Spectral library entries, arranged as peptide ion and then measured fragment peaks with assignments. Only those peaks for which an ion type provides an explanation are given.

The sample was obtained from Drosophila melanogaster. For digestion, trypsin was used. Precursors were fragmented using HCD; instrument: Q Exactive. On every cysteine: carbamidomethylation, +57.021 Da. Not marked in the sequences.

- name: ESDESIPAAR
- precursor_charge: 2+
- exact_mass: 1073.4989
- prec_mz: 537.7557
mz	Rel. Int.	ion
102.055	20	a1
175.119	42	y1
199.072	16	b2-H2O
217.081	12	b2
314.100	21	b3-H2O
317.197	13	y3
397.219	22	y4-NH3
414.248	100	y4
527.327	16	y5
614.361	28	y6
Posterior probability: 99%

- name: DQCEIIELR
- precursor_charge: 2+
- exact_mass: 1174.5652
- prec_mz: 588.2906
mz	Rel. Int.	ion
101.071	22	imm. Q
102.055	20	imm. E
112.087	12	imm. R-NH3
129.112	15	imm. R
133.043	27	imm. C(cam)
158.093	19	y1-NH3
175.119	100	y1
216.099	10	a2
226.083	20	b2-H2O
227.066	16	b2-NH3
244.092	35	b2
271.177	14	y2-NH3
288.202	52	y2
417.245	22	y3
530.333	26	y4
643.413	30	y5
772.448	25	y6
932.486	30	y7
Posterior probability: 99%